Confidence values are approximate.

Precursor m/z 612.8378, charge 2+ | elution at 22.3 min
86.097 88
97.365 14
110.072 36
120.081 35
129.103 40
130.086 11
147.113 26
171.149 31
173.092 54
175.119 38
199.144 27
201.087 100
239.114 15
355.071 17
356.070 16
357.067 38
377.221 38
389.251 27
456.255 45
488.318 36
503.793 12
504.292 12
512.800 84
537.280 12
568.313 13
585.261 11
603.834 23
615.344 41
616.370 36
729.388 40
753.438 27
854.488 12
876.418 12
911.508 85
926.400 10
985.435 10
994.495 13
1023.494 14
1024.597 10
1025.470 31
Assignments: y1 +R at 175.119, y3 +LT at 389.251, y4 +V at 488.318, y5 +Q at 616.370, y6 +H at 753.438, y6(2+) at 377.221, y7 +T at 854.488, y8 +G at 911.508, y8(2+) at 456.255, y9 +I at 1024.597, y9(2+) at 512.800, b2 +AE at 201.087, y9-18(2+) at 503.793, y9-17(2+) at 504.292, y10-18(2+) at 568.313, a2 at 173.092, parent-18(2+) at 603.834, internal-TH at 239.114, imm(L/I) at 86.097, imm(H) at 110.072
Likeliest peptide: AEIGTHQVLTR
Match confidence: 0.99
Close rivals: none
PTMs: none; Error: -1.0 ppm; Cleavages seen: 8 of 10; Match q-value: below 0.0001; Source protein: DNA replication and repair protein RecF (recF, A1B5X5); Residues: 73-83; Protein's organism: Paracoccus denitrificans; Observed mass: 1223.661 Da

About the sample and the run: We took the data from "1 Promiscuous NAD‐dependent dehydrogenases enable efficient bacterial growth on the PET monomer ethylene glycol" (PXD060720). The sample originates from Paracoccus denitrificans SD1. Digestion was done with trypsin. Acquisition: HCD on Orbitrap Exploris 480.